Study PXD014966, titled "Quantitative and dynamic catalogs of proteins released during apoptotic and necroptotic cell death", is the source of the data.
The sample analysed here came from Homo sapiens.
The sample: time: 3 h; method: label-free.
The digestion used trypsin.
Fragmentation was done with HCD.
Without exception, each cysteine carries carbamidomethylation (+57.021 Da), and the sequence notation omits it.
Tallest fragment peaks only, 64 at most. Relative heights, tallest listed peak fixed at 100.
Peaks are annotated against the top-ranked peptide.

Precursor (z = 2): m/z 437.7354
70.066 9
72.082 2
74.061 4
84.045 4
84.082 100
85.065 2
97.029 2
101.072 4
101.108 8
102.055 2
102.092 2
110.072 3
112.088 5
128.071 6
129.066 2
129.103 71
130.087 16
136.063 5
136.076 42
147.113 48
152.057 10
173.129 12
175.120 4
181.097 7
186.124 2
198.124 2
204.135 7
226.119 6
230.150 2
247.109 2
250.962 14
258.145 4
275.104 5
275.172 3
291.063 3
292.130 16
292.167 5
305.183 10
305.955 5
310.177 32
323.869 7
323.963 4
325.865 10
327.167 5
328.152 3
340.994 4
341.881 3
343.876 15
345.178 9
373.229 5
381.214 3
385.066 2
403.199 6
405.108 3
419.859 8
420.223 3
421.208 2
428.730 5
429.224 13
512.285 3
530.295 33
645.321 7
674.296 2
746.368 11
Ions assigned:
* 147.113 = y1 +K
* 204.135 = y2 +G
* 305.183 = y3 +T
* 530.295 = y5 +PQ
* 645.321 = y6 +D
* 746.368 = y7 +T
* 230.150 = b2 +KT
* 345.178 = b3 +D
* 129.103 = y1-H2O
* 130.087 = y1-NH3
* 186.124 = y2-H2O
* 512.285 = y5-H2O
* 327.167 = b3-H2O
* 328.152 = b3-NH3
* 101.108 = a1
* 428.730 = parent-H2O^2+
* 429.224 = parent-NH3^2+
* 70.066 = imm(P)
* 74.061 = imm(T)
* 84.045 = imm(Q-NH3)
* 84.082 = imm(K-NH3)
* 101.072 = imm(Q)
Candidate sequences:
1) KTDPQTGK [0.99]
Modified residues: none | Theoretical neutral mass: 873.4556 Da | Error: +0.7 ppm | Bond coverage: 6 of 7 | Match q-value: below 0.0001 | Protein: Glycerol-3-phosphate dehydrogenase, mitochondrial (GPD2, P43304) | Location: 255-262 | Taxon: Homo sapiens | Observed mass: 873.456 Da | Residues whose order the peaks leave open: P4-Q5